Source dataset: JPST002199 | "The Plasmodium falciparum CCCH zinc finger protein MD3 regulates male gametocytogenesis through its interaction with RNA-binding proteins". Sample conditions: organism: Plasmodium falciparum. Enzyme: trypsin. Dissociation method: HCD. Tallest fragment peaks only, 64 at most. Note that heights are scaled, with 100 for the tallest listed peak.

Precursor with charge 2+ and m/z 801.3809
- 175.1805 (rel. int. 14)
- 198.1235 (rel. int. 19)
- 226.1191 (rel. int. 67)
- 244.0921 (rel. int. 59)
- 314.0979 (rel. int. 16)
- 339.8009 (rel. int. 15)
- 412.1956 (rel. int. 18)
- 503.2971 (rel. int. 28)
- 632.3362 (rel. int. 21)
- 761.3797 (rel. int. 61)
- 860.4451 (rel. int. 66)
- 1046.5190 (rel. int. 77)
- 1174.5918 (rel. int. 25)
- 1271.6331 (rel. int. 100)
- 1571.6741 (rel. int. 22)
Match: NESPQWVEETNIR (99%)
Molecular formula: C68H104N20O25; Calculated mass: 1600.7481 Da; Error: -0.6 ppm; Share of listed intensity explained: 92%; Cleavages seen: 8 of 12; Order not fixed by the main ion series: N1-E2, T10-R13
Peak labels:
1271.6331 → y10
1046.5190 → y8
226.1191 → PQ internal
860.4451 → y7
761.3797 → y6
244.0921 → b2
503.2971 → y4
1174.5918 → y9
632.3362 → y5
198.1235 → PQ-CO internal
412.1956 → PQW internal
314.0979 → b3-NH3